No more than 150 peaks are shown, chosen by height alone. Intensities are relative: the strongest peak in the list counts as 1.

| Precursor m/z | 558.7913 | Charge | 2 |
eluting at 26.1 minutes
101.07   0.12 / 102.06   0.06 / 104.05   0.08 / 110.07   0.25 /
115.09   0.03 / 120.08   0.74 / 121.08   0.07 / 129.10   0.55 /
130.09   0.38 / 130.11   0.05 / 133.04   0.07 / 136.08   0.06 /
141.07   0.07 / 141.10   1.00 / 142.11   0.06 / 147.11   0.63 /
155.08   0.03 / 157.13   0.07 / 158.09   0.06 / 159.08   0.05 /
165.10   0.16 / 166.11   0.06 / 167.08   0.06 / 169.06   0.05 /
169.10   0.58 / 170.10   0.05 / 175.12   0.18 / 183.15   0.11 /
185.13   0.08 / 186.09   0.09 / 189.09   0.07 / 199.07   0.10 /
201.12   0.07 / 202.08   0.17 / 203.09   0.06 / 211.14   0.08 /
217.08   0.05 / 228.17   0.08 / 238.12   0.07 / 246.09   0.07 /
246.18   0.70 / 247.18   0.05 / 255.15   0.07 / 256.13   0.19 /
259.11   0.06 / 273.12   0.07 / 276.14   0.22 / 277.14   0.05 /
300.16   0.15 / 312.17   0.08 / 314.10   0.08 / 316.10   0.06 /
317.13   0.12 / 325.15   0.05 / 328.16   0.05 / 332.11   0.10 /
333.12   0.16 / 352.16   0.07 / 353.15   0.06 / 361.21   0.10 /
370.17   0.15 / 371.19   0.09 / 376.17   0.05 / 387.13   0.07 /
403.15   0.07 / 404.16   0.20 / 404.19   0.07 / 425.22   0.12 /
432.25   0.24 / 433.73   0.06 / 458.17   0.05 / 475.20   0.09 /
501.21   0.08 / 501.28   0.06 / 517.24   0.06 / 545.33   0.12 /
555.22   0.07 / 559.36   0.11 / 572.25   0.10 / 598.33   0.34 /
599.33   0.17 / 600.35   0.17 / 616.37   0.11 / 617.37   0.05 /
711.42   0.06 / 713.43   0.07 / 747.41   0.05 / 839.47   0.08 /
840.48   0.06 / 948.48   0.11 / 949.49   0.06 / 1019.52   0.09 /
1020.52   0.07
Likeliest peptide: PASNMAIADVK
Confidence: high, 99%
Also possible: none
Mods: none
Theoretical neutral mass: 1115.5645 Da
Bonds covered: 10 of 10
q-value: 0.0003
Observed mass: 1115.568 Da
Order taken from the database: none
Identified fragments:
141.10  a2
246.18  y2
147.11  y1
169.10  b2
129.10  y1-H2O
130.09  y1-NH3
432.25  y4
404.16  internal-ASNM
256.13  b3
202.08  internal-SN
333.12  internal-SNM
300.16  internal-IAD
370.17  b4
545.33  y5
317.13  internal-NMA
616.37  y6
948.48  y9
361.21  y3
572.25  b6
1019.52  y10
371.19  internal-AIAD
185.13  internal-AI
104.05  imm M
501.21  b5
228.17  y2-H2O
246.09  internal-NM
1020.52  y10 isotope
555.22  b6-NH3
238.12  b3-H2O
141.07  internal-AS-H2O
157.13  internal-AI-CO
273.12  internal-ASN
352.16  b4-H2O
949.49  y9 isotope
142.11  a2 isotope
353.15  b4-NH3
203.09  internal-MA
159.08  internal-AS
247.18  y2 isotope
170.10  b2 isotope
747.41  y7
130.11  y1-H2O isotope
617.37  y6 isotope

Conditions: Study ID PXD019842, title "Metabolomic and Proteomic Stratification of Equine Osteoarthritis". The sample originates from Equus caballus. Conditions of this sample: material: synovial fluid; extract: native (no depletion). Enzyme: trypsin. For these measurements the instrument was Q Exactive.